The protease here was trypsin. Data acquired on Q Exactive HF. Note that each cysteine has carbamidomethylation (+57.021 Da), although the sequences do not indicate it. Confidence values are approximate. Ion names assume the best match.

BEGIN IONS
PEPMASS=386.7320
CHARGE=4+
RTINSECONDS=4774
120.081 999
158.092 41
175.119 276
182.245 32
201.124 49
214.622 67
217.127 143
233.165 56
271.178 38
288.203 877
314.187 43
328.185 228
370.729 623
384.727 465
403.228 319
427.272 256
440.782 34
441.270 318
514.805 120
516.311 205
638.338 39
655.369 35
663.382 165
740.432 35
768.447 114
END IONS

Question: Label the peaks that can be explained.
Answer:
175.119: y1 +R
288.203: y2 +L
403.228: y3 +D
516.311: y4 +I
663.382: y5 +F
214.622: b3 2+ +RRD
655.369: b6 +LGG
328.185: b6 2+
768.447: b7 +L
384.727: b7 2+
441.270: b8 2+ +I
514.805: b9 2+ +F
158.092: y1-NH3
271.178: y2-NH3
638.338: b6-NH3
120.081: imm F

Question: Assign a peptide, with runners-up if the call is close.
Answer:
1) RRDLGGLIFIDLR (confidence 99%)

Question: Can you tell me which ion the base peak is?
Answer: Ion imm F is the peak at m/z 120.081: the immonium ion of phenylalanine.